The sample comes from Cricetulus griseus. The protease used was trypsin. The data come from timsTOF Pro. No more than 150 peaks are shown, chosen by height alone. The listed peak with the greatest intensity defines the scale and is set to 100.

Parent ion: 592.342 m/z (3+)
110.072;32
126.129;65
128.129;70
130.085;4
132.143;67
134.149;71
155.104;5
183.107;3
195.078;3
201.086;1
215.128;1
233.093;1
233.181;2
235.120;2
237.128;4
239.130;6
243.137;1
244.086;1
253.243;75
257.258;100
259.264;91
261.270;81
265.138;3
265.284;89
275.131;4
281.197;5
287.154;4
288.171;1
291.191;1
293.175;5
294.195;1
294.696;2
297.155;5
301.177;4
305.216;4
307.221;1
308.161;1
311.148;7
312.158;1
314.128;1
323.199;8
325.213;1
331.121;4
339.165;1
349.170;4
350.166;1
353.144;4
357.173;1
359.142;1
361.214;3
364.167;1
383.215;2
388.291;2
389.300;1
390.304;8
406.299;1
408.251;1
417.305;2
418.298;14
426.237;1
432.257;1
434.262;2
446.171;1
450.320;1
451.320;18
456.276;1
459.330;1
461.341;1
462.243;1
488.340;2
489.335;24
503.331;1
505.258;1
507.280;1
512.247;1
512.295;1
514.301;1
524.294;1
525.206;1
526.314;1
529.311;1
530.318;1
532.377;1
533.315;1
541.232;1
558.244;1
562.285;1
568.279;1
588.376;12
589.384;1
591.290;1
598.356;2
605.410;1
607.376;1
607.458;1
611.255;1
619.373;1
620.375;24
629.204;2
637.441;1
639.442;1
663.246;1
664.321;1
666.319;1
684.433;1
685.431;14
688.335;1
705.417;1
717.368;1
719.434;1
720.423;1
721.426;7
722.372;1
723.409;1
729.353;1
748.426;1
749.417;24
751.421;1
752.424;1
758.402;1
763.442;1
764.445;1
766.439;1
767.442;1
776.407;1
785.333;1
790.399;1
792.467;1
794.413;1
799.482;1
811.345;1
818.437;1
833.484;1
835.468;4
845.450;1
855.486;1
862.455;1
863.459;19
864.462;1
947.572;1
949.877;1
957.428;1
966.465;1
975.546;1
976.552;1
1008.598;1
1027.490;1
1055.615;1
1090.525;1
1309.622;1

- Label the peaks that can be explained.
  451.320 → y1+ +K[TMTpro]
588.376 → y2+ +H
294.696 → y2++
685.431 → y3+ +P
418.298 → b1+ +[TMTpro]-I
489.335 → b2+ +A
620.375 → b3+ +M
749.417 → b4+ +E
863.459 → b5+ +N
976.552 → b6+ +I
845.450 → b5-H2O+
390.304 → a1+
461.341 → a2+
721.426 → a4+
835.468 → a5+
446.171 → AMEN internal
462.243 → INPH internal
110.072 → imm H
305.216 → intact tag
126.129 → tag reporter
128.129 → tag reporter
132.143 → tag reporter
134.149 → tag reporter
589.384 → y2+ isotope
864.462 → b5+ isotope

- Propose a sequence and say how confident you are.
  [TMTpro]-IAMENINPHK[TMTpro]
Match confidence: almost certain, 99%

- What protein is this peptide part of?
  Elongator complex protein 1 (Elp1, G3H9F5), residues 825 to 834.

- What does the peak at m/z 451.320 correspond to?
  m/z 451.320 is identified as y1+, representing the last residue (K), charge 1+.

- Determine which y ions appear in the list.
  y1, y2 and y3.

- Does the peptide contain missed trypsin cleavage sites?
  No.